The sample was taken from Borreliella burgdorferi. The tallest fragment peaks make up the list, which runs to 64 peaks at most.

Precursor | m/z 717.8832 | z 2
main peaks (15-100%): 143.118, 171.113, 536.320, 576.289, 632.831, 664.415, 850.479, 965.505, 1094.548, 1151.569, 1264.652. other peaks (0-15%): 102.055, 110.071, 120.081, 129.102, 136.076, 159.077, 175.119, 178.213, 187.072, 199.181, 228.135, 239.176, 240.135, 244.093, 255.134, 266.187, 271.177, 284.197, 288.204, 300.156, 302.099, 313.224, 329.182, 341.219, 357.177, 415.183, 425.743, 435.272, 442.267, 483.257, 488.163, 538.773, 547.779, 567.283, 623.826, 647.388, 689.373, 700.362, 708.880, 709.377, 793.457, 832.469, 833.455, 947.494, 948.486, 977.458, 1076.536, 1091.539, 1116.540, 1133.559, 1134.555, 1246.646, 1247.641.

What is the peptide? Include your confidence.
  GILT[Phospho]KT[Phospho]ILFLR 0.99

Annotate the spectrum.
{"imm(F)": 120.081, "a2": 143.118, "b2": 171.113, "y1": 175.119, "b3-H2O": 266.187, "y2-NH3": 271.177, "b3": 284.197, "y2": 288.204, "y3": 435.272, "y8-H2O++": 567.283, "y8++": 576.289, "y9-H2O++": 623.826, "y9++": 632.831, "y10++": 689.373, "prec-H2O++": 708.880, "prec-NH3++": 709.377, "y8-H2O": 1133.559, "y8-H2O iso1": 1134.555, "y8": 1151.569, "y9-H2O": 1246.646, "y9-NH3": 1247.641, "y9": 1264.652}

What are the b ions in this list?
b2 and b3.